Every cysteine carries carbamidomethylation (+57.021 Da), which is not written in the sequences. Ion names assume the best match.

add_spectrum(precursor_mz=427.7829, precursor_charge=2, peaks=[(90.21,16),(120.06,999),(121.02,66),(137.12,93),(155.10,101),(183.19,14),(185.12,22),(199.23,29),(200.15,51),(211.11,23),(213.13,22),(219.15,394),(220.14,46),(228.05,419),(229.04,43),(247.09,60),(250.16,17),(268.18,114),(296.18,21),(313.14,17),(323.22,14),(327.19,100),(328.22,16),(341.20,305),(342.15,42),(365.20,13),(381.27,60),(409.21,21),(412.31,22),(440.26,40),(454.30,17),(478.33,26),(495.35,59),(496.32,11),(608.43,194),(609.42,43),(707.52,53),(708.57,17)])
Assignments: 137.12 (y1-H2O), 155.10 (y1), 219.15 (a2), 247.09 (b2), 250.16 (y2-H2O), 268.18 (y2), 381.27 (y3), 478.33 (y4-NH3), 495.35 (y4), 496.32 (y4 iso1), 608.43 (y5), 609.42 (y5 iso1), 707.52 (y6), 708.57 (y6 iso1)
Peptide: FVLNLIK[Label:13C(6)15N(2)]
Reliability: confident, 99%
Elemental formula: C36[13C]6H71N7[15N]2O9
Calculated monoisotopic mass: 853.5517 Da
Error: -0.5 ppm
Cleavages seen: 6 of 6
Protein match: Ribosome biogenesis protein BRX1 homolog (BRIX1, Q8TDN6)
Position in protein: 236-242
Taxon: Homo sapiens

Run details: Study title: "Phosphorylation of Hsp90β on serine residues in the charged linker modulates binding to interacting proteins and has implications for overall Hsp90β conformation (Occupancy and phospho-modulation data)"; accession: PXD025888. The sample comes from Homo sapiens. The instrument in this experiment was Orbitrap Fusion. Fragments were measured at unit resolution, so match them within 0.5 m/z.